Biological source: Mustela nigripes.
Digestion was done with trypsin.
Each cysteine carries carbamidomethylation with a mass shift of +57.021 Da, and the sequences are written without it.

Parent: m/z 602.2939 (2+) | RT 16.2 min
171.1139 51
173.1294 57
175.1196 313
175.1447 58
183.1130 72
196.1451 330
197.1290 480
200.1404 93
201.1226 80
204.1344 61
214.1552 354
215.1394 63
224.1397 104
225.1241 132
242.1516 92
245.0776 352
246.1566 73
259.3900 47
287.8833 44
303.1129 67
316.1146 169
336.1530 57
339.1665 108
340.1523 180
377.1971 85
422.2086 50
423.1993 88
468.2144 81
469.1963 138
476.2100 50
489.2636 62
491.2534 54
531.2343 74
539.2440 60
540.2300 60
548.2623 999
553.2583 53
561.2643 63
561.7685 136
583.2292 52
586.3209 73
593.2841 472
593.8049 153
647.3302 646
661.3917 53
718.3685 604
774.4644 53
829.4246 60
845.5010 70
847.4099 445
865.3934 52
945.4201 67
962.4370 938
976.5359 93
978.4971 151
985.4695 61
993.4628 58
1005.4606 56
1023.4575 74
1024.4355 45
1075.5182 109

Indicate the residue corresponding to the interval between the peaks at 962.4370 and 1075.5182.
The gap amounts to 113.0812; the matching residue is leucine or isoleucine (L/I) at residue mass 113.0841.

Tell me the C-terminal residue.
R (arginine).

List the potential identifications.
1) QLDEAVGNMAR [99%]

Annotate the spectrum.
| m/z | ion |
|---|---|
| 548.2623 | y_5+ |
| 962.4370 | y_9+ |
| 647.3302 | y_6+ |
| 718.3685 | y_7+ |
| 593.2841 | precursor-H2O++ |
| 847.4099 | y_8+ |
| 214.1552 | a_2+ |
| 245.0776 | internal DE |
| 175.1196 | y_1+ |
| 340.1523 | b_3-NH3+ |
| 316.1146 | internal DEA |
| 469.1963 | b_4-NH3+ |
| 225.1241 | b_2-NH3+ |
| 1075.5182 | y_10+ |
| 339.1665 | b_3-H2O+ |
| 224.1397 | b_2-H2O+ |
| 242.1516 | b_2+ |
| 377.1971 | y_3+ |
| 468.2144 | b_4-H2O+ |
| 531.2343 | y_5-NH3+ |
| 246.1566 | y_2+ |
| 303.1129 | internal GNM |
| 945.4201 | y_9-NH3+ |
| 540.2300 | b_5-NH3+ |
| 539.2440 | b_5-H2O+ |
| 171.1139 | internal AV |

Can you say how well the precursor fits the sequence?
Expected m/z 602.2930; deviation +1.6 ppm.

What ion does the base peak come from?
The ion y_5+ gives the peak at m/z 548.2623; it corresponds to the last 5 residues (GNMAR), charge 1+.

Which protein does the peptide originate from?
A-kinase anchor protein 4 (AKAP4, A0A8U0MUB6, Mustela putorius), residues 826 to 836.